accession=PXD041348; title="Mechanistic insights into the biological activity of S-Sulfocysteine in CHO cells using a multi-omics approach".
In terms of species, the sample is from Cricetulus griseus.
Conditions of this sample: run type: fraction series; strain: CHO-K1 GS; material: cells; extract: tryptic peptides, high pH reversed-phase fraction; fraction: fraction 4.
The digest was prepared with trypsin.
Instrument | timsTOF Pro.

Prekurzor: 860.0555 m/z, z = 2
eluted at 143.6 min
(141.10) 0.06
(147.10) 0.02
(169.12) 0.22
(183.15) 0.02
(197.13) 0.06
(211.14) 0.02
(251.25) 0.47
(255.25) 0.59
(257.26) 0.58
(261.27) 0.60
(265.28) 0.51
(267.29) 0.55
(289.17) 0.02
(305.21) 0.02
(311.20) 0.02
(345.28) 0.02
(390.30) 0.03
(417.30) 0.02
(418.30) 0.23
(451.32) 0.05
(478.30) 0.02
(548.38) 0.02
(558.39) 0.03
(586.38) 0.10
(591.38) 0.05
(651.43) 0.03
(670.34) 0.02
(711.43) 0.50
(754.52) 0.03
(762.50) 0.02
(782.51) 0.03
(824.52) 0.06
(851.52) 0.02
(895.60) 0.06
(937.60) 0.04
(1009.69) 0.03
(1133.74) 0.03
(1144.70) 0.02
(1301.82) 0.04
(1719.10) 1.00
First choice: (+304.21)-LPAPVLLPYK(+304.21)
Probability: 0.99
Modified residues: a TMTpro tag on the N-terminus and a TMTpro tag on K10
Calculated monoisotopic mass: 1718.0992 Da
Mass error: -1.6 ppm
Matched intensity: 36%
Stretches of unproven order: P2-A3, P4-V5, P8-Y9
Annotation:
(141.10) 0.06 [?]
(147.10) 0.02 [?]
(169.12) 0.22 [?]
(183.15) 0.02 [?]
(197.13) 0.06 [?]
(211.14) 0.02 [?]
(251.25) 0.47 [?]
(255.25) 0.59 [?]
(257.26) 0.58 [?]
(261.27) 0.60 [?]
(265.28) 0.51 [?]
(267.29) 0.55 [?]
(289.17) 0.02 [?]
(305.21) 0.02 [intact tag]
(311.20) 0.02 [?]
(345.28) 0.02 [?]
(390.30) 0.03 [a1]
(417.30) 0.02 [?]
(418.30) 0.23 [b1]
(451.32) 0.05 [y1]
(478.30) 0.02 [?]
(548.38) 0.02 [?]
(558.39) 0.03 [a3]
(586.38) 0.10 [b3]
(591.38) 0.05 [?]
(651.43) 0.03 [?]
(670.34) 0.02 [?]
(711.43) 0.50 [y3]
(754.52) 0.03 [?]
(762.50) 0.02 [?]
(782.51) 0.03 [b5]
(824.52) 0.06 [y4]
(851.52) 0.02 [?]
(895.60) 0.06 [b6]
(937.60) 0.04 [y5]
(1009.69) 0.03 [?]
(1133.74) 0.03 [y7]
(1144.70) 0.02 [?]
(1301.82) 0.04 [y9]
(1719.10) 1.00 [p]